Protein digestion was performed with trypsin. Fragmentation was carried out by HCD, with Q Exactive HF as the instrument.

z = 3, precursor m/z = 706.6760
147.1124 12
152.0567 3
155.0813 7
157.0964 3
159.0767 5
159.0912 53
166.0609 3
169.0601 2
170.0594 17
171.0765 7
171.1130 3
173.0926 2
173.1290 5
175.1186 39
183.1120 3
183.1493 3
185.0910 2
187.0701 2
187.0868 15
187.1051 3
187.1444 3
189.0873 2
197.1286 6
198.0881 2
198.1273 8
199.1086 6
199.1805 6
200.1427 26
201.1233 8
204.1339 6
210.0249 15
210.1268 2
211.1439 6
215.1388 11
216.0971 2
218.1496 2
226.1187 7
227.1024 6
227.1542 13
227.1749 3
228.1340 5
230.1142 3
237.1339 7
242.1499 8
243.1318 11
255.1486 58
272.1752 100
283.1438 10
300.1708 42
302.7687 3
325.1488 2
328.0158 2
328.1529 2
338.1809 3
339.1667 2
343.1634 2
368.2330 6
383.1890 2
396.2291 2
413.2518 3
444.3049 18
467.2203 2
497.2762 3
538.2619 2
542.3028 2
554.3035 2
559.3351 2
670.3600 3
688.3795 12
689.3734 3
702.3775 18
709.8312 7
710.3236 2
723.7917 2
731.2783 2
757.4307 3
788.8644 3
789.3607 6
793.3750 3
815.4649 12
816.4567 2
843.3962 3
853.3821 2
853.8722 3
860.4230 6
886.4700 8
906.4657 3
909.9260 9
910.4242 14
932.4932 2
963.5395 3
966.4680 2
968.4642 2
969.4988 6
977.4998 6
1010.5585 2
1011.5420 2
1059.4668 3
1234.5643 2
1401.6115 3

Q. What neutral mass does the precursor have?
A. The value is 2117.006 Da, the product of (m/z − 1.00728) and 3.

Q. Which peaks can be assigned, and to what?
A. 175.12 -> y1 +R; 444.30 -> y3 +LR; 559.34 -> y4 +D; 688.38 -> y5 +E; 860.42 -> y7 +GD; 1234.56 -> y11; 709.83 -> y13++ +PS; 788.86 -> y15++ +GT; 853.38 -> y16++ +E; 909.93 -> y17++ +L; 966.47 -> y18++ +L; 300.17 -> b2 +WL; 413.25 -> b3 +L; 542.30 -> b4 +E; 670.36 -> y5-H2O; 843.40 -> y7-NH3; 1059.47 -> y9-NH3; 1401.61 -> y13-NH3; 272.18 -> a2; 343.16 -> int. GTPS; 159.09 -> imm. W; 789.36 -> y15++ 13C; 910.42 -> y17++ 13C

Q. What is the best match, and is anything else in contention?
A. WLLEGTPSSASEGDEDLRR - secure, 99%